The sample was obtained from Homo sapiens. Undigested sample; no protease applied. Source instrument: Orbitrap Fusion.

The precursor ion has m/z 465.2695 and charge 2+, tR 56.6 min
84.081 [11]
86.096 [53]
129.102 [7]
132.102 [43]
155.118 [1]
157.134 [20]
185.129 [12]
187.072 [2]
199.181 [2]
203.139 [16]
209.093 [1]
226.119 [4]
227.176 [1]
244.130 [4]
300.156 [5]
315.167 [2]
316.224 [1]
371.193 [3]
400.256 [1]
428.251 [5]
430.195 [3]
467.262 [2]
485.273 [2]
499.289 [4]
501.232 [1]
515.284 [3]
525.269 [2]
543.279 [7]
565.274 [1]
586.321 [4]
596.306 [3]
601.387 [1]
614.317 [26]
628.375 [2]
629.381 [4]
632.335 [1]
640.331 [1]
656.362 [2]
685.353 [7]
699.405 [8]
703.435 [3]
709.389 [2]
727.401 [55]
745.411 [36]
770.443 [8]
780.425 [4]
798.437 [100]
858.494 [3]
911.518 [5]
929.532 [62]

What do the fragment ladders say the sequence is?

Converting the precursor at m/z 465.2695 (2+) to neutral mass gives 928.524 Da.

y ladder from the C-terminus, baseline water + proton = 19.018:
y1 132.102: +113.084 = L/I
y2 203.139: +71.037 = A
y3 316.224: +113.085 = L/I
y 745.411: +429.187 = unidentified residues
y 858.494: +113.083 = L/I
The gap from the last y ion to the whole peptide (MH+) is 71.04, which corresponds to A

b ladder as read from the N-terminus, with a proton (1.007) as the base:
b2 185.129: +184.122 = a gap that fits A + L/I (order open)
b3 300.156: +115.027 = D
b4 428.251: +128.095 = K
b5 485.273: +57.022 = G
b6 614.317: +129.044 = E
b7 727.401: +113.084 = L/I
b8 798.437: +71.036 = A
Beyond the last b ion, up to the whole peptide (MH+, less water): 113.08 = L/I

Sequence matched: ALDKGELAL (theoretical mass 928.523 Da). The masses do not tell L from I, so that choice is not read from the ladders.

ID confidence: 0.99
Marked peaks: 132.102 is y1 | 203.139 is y2 | 316.224 is y3 | 745.411 is y7 | 858.494 is y8 | 185.129 is b2 | 300.156 is b3 | 428.251 is b4 | 485.273 is b5 | 614.317 is b6 | 727.401 is b7 | 798.437 is b8 | 467.262 is b5-H2O | 596.306 is b6-H2O | 709.389 is b7-H2O | 780.425 is b8-H2O | 157.134 is a2 | 400.256 is a4 | 586.321 is a6 | 699.405 is a7 | 770.443 is a8 | 929.532 is prec | 187.072 is int(GE) | 244.130 is int(DK) | 315.167 is int(KGE) | 371.193 is int(GELA) | 430.195 is int(DKGE) | 84.081 is immonium K-NH3 | 86.096 is immonium L/I